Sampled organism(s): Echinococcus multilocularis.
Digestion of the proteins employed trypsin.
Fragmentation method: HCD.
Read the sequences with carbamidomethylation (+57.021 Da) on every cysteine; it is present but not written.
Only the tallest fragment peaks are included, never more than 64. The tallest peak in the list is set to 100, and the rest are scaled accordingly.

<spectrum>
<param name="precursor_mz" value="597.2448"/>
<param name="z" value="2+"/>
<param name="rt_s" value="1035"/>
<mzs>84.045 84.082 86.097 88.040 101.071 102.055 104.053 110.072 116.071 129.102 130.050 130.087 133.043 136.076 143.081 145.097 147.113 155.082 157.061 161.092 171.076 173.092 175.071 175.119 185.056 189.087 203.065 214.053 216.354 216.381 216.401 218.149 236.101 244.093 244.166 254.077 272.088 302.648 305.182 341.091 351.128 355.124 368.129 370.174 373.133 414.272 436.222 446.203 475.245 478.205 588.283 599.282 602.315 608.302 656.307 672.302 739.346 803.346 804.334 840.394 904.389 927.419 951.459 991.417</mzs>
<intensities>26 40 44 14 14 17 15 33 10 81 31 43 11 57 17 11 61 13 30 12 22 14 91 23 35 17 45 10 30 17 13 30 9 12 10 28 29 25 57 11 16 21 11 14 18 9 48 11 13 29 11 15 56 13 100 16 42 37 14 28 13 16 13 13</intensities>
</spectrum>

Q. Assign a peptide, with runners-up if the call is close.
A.
* DSSTM(+15.99)GYMSAK (prob. 0.99)

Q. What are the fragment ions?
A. 656.31 is y6 | 175.07 is a2 | 129.10 is y1-H2O | 147.11 is y1 | 136.08 is immonium Y | 305.18 is y3 | 436.22 is y4 | 203.07 is b2 | 130.09 is y1-NH3 | 739.35 is y7-CH4SO | 84.08 is immonium K-NH3 | 803.35 is y7 | 185.06 is b2-H2O | 218.15 is y2 | 272.09 is b3-H2O | 840.39 is y8-CH4SO | 171.08 is int(ST-H2O) | 373.13 is b4-H2O | 189.09 is int(ST) | 927.42 is y9-CH4SO | 599.28 is y5 | 104.05 is immonium M | 88.04 is a1 | 991.42 is y9 | 904.39 is y8 | 161.09 is int(ST-CO) | 368.13 is int(M(+15.99)GY)